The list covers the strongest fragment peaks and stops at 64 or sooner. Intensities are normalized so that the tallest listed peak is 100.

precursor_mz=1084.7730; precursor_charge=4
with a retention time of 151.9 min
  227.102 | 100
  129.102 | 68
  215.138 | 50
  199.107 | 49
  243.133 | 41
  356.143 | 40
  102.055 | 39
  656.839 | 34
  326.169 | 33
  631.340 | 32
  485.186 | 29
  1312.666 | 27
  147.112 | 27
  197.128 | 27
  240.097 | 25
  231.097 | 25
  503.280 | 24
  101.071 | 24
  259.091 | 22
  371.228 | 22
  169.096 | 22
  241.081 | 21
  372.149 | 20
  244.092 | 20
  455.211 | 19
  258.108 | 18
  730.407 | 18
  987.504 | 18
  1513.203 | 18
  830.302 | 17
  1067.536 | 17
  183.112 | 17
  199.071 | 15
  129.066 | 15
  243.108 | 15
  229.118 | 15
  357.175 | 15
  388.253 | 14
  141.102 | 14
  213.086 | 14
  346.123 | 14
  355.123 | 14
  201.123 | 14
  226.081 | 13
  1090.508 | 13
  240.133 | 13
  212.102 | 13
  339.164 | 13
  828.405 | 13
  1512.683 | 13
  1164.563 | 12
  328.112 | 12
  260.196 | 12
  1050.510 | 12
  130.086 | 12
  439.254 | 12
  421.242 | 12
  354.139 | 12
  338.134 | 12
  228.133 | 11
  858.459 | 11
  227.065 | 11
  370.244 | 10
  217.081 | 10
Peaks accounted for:
* 129.102 = y1-18
* 215.138 = a2
* 243.133 = b2
* 356.143 = internal-PEE
* 102.055 = a1
* 656.839 = y11(2+)
* 326.169 = internal-PEV
* 631.340 = y5
* 485.186 = internal-PEEE
* 1312.666 = y11
* 147.112 = y1
* 503.280 = y4
* 101.071 = immonium Q
* 371.228 = y3-17
* 372.149 = internal-EQN
* 455.211 = internal-EPEV
* 730.407 = y6
* 987.504 = y8
* 1513.203 = y26-18(2+)
* 1067.536 = b10
* 357.175 = internal-VEQ
* 388.253 = y3
* 346.123 = internal-EES
* 1090.508 = y28(3+)
* 240.133 = internal-PAA
* 339.164 = internal-VEQ-18
* 828.405 = b7
* 328.112 = internal-EES-18
* 260.196 = y2
* 1050.510 = b10-17
* 130.086 = y1-17
* 439.254 = b4-18
* 354.139 = internal-EQN-18
* 338.134 = internal-PEE-18
* 858.459 = y7
* 370.244 = y3-18
Top hit: ELLTEQNPAAPEEESEELEVEGLKETEPEVEQVQDQLK (prob. 0.90)
Theoretical neutral mass: 4335.0653 Da | Precursor error: -0.6 ppm | Share of listed intensity explained: 58% | Protein match: Bm5950, isoform a (Bm5950, A0A0J9XPZ5) | Residues: 254-291 | Protein's organism: Brugia malayi

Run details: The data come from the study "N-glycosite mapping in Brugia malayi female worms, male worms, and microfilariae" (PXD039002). Derived from Brugia malayi. Conditions of this sample: material: whole worms; time: adult male; treatment: PNGase F deglycosylation in 18O water; extract: total tryptic peptides (no enrichment). Digestion enzyme: trypsin. The measurements were made on Q Exactive.